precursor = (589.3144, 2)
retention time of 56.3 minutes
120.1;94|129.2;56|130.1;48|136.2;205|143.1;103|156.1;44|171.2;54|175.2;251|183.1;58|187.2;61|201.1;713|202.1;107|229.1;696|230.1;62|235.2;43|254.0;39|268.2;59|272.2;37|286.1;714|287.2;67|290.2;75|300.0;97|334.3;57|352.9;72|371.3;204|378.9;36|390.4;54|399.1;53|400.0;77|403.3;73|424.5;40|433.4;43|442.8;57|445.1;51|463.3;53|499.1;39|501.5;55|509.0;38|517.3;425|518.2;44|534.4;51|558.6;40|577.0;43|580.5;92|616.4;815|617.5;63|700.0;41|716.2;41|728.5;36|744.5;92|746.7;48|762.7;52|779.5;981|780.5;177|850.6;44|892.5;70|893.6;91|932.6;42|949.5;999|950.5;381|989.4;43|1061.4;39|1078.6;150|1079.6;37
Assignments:
ion	m/z
y1	175.2
y2	290.2
y3	403.3
y4	517.3
y5	616.4
y6	779.5
y6^2	390.4
y7	892.5
y8	949.5
y9	1078.6
b2	229.1
b3	286.1
b4	399.1
y2-18	272.2
b3-18	268.2
a2	201.1
a4	371.3
p-18^2	580.5
immonium Y	136.2
y4 M+1	518.2
y5 M+1	617.5
y6 M+1	780.5
y8 M+1	950.5
y9 M+1	1079.6
First choice: VEGLYVNLDR, near certain
PTMs: none
Elemental formula: C52H84N14O17
Error: +0.3 ppm
Share of listed intensity explained: 77%
Cleavages seen: 9 of 9
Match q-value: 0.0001
Measured neutral mass: 1176.614 Da

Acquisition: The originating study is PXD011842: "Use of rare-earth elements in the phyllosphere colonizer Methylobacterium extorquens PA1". Organism(s): Methylorubrum extorquens PA1. The digesting enzyme was trypsin. Mass spectrometer Orbitrap Fusion, fragmentation HCD. The fragment scans are low resolution (about ±0.5 m/z).